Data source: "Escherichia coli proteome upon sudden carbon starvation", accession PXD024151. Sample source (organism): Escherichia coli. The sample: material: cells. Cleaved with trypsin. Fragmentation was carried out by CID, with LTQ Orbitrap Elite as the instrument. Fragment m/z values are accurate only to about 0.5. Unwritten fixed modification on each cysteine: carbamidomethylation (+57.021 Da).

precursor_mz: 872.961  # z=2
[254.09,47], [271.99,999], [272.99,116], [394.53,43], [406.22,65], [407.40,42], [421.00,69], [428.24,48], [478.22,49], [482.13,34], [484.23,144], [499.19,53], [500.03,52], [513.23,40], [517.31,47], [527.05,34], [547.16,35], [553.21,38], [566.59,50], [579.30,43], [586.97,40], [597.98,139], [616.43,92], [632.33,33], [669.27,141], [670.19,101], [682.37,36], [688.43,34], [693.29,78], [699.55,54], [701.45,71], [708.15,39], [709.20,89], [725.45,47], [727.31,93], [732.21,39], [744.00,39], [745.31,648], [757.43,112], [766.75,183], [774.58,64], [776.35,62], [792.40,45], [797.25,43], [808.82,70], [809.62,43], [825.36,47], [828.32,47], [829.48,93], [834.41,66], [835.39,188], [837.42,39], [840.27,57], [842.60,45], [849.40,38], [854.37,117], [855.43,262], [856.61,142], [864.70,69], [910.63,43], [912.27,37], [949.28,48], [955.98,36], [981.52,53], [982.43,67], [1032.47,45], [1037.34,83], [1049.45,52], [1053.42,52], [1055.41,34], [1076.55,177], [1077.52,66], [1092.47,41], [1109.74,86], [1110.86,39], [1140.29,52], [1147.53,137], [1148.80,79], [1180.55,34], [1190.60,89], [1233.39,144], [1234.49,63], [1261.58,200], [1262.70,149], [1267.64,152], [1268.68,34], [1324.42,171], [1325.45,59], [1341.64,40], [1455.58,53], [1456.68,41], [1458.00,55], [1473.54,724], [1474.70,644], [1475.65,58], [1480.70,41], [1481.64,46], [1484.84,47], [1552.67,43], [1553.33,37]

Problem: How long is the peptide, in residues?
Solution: Peptide length = 17 residues.

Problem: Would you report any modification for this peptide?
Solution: The answer is no.

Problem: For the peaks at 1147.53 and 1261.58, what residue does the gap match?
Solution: Taking the difference yields 114.05, in agreement with asparagine (N), residue mass 114.04.

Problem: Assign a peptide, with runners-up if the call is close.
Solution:
1) IVAHGSAQALQANPDPR [secure]

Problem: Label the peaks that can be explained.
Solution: y2-H2O+ = 254.09 | y2+ = 271.99 | b5+ = 478.22 | y4+ = 484.23 | b6-H2O+ = 547.16 | y5+ = 597.98 | y6+ = 669.27 | y15++ = 766.75 | y7+ = 797.25 | b9+ = 835.39 | y9+ = 981.52 | b11+ = 1076.55 | b11+ M+1 = 1077.52 | y10-NH3+ = 1092.47 | y10+ = 1109.74 | y10+ M+1 = 1110.86 | b12+ = 1147.53 | y11+ = 1180.55 | b13+ = 1261.58 | b13+ M+1 = 1262.70 | y12+ = 1267.64 | y12+ M+1 = 1268.68 | y13+ = 1324.42 | y13+ M+1 = 1325.45 | b14-NH3+ = 1341.64 | b15-H2O+ = 1455.58 | b15+ = 1473.54 | b15+ M+1 = 1474.70 | b16-H2O+ = 1552.67

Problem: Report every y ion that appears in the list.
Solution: y2, y4, y5, y6, y7, y9, y10, y11, y12, y13 and y15.

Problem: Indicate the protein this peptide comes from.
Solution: Intermembrane phospholipid transport system ATP-binding protein MlaF (mlaF, P63388), residues 223 to 239.